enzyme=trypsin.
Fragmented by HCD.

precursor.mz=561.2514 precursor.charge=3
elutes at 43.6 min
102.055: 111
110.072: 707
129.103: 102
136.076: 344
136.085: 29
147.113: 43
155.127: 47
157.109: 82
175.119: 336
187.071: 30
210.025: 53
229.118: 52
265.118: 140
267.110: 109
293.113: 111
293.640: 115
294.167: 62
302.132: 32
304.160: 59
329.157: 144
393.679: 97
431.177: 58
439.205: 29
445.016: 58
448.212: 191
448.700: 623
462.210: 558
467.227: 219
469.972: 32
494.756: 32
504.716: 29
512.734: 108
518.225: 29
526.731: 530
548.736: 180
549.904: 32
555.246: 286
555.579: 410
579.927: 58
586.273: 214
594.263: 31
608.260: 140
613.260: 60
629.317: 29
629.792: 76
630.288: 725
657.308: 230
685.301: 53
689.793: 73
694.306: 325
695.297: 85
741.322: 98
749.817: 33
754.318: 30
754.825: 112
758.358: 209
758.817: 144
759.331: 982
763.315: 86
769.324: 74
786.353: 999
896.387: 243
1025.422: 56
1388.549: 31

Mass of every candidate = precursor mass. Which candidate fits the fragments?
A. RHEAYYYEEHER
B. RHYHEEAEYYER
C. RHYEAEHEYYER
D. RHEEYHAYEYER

C, RHYEAEHEYYER. Matched b and y ions by option: 10 for A, 15 for B, 24 for C and 11 for D.

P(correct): 99%
Fragment ions: immonium E at 102.055, immonium H at 110.072, immonium Y at 136.076, y1-H2O+ at 157.109, y1+ at 175.119, b3++ at 229.118, internal YE-CO at 265.118, internal EH at 267.110, internal YE at 293.113, b4++ at 293.640, b2+ at 294.167, y2+ at 304.160, b5++ at 329.157, b6++ at 393.679, y6++ at 448.700, b7++ at 462.210, y3+ at 467.227, b8-NH3++ at 518.225, b8++ at 526.731, y8++ at 548.736, precursor-H2O+++ at 555.246, precursor-NH3+++ at 555.579, b4+ at 586.273, b9++ at 608.260, y9++ at 613.260, a5+ at 629.317, y4+ at 630.288, b5+ at 657.308, b10++ at 689.793, y5-H2O+ at 741.322, b11++ at 754.318, a6+ at 758.358, y5+ at 759.331, y11++ at 763.315, b6-NH3+ at 769.324, b6+ at 786.353, y6+ at 896.387, y7+ at 1025.422